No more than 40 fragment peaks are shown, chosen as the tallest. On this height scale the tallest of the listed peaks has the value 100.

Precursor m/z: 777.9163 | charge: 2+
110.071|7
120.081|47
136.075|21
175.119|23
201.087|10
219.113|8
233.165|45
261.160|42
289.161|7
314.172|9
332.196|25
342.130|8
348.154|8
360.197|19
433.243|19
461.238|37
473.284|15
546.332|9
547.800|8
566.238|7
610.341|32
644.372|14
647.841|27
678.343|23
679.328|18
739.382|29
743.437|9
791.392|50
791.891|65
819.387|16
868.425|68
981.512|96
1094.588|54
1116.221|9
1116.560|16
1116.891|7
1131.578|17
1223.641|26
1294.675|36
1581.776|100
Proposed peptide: LFAEIIEEHLANR
Confidence: 99%
PTMs: none
Chemical formula: C70H111N19O21
Precursor error: -1.4 ppm
Matched intensity: 64%
Protein match: Histone PARylation factor 1 (HPF1, Q9NWY4)
Protein's organism: Homo sapiens
Measured neutral mass: 1553.818 Da
Fragment assignments:
- 110.071: immonium H
- 120.081: immonium F
- 175.119: y1
- 201.087: internal-AE
- 219.113: internal-FA
- 233.165: a2
- 261.160: b2
- 289.161: y2
- 314.172: internal-AEI
- 332.196: b3
- 348.154: internal-FAE
- 360.197: y3
- 433.243: a4
- 461.238: b4
- 473.284: y4
- 547.800: y9^2
- 610.341: y5
- 647.841: y11^2
- 739.382: y6
- 868.425: y7
- 981.512: y8
- 1094.588: y9
- 1223.641: y10
- 1294.675: y11

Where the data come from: In terms of species, the sample is from Homo sapiens. MS2 fragmentation method: HCD.